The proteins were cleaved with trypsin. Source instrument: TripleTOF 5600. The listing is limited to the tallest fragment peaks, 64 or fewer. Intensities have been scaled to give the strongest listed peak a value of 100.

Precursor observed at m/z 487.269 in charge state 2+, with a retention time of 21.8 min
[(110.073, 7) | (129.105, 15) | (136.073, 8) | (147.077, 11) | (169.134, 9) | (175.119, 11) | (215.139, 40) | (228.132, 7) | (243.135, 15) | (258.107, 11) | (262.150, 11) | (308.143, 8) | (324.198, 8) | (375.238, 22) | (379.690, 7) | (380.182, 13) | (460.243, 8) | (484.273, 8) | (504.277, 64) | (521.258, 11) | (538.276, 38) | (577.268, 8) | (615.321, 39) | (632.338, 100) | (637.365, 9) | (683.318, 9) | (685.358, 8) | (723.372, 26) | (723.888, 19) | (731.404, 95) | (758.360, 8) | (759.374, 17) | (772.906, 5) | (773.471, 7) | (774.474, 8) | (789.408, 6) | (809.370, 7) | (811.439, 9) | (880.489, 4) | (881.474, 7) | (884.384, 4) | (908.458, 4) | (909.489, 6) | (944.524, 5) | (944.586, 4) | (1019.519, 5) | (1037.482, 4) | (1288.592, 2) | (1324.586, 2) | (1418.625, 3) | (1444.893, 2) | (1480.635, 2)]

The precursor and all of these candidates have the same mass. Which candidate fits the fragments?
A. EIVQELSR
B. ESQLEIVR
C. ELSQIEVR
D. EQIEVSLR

Candidate A. How many b and y ions does each candidate match? 7 for A, 1 for B, 3 for C and 3 for D.

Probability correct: 99%
Peak assignments:
175.119 → y1
215.139 → a2
228.132 → int VQ
243.135 → b2
258.107 → int QE
262.150 → y2
375.238 → y3
504.277 → y4
632.338 → y5
731.404 → y6